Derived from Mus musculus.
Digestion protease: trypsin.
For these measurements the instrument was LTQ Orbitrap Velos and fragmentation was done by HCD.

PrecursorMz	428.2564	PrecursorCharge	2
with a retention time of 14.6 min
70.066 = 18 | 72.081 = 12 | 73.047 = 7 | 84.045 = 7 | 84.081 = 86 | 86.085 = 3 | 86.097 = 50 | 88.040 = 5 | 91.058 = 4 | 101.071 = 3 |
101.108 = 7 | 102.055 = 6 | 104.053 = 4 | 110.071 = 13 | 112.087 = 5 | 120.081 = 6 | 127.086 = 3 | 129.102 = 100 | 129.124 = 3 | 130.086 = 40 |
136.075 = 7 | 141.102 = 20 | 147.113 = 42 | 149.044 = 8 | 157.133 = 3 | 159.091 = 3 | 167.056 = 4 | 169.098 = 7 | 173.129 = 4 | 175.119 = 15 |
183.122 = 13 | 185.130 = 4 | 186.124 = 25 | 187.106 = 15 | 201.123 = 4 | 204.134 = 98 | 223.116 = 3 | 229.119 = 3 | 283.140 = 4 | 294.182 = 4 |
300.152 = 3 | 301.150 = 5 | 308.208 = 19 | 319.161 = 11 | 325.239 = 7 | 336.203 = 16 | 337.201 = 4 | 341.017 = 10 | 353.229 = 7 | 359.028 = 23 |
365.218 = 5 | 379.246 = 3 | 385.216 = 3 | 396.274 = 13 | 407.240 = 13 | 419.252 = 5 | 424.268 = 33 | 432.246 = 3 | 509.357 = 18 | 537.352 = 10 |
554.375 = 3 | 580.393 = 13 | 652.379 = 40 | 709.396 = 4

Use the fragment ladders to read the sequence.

The precursor at m/z 428.2564 with charge 2+ has a neutral mass of 854.498 Da.

y-ion ladder, read starting at the C-terminus, from H2O plus a proton (19.018):
y1 147.113: +128.095 = K
y2 204.134: +57.021 = G
y3 319.161: +115.027 = D
y4 432.246: +113.085 = L/I
Mass difference, last y ion to MH+: 423.26 = an open gap

b ladder from the N-terminus, baseline proton = 1.007:
b1 183.122: +182.115 = R with the terminal +26.02
b3 353.229: +170.107 = a mass that would fit A + V, or G + L/I
b4 424.268: +71.039 = A
b5 537.352: +113.084 = L/I
b6 652.379: +115.027 = D
b7 709.396: +57.017 = G
From the end of the b ladder to the whole peptide (MH+, less water): 128.10 = K

Partial sequence: [Delta:H(2)C(2)]-R<gap 170.107>ALDGK. L is written for L/I.

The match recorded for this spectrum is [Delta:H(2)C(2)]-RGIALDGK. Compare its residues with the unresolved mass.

- GI: calculated 170.106, observed 170.107
Its calculated mass is 854.497 Da, and the precursor gives 854.498.

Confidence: 0.85
Fragment ions:
- y1-H2O, 129.102
- y2, 204.134
- immonium K-NH3, 84.081
- immonium L/I, 86.097
- y1, 147.113
- b6, 652.379
- y1-NH3, 130.086
- b4, 424.268
- y2-H2O, 186.124
- a5, 509.357
- b3-NH3, 336.203
- y2-NH3, 187.106
- b4-NH3, 407.240
- b1, 183.122
- a4, 396.274
- y3, 319.161
- b5, 537.352
- a3, 325.239
- b3, 353.229
- immonium K, 101.108
- immonium D, 88.040
- y3-H2O, 301.150
- immonium R-NH3, 112.087
- precursor-H2O++, 419.252
- int IA, 185.130
- y7++, 337.201
- int LD-CO, 201.123
- b7, 709.396
- int IA-CO, 157.133
- y4, 432.246
- int LD, 229.119
- b2-NH3, 223.116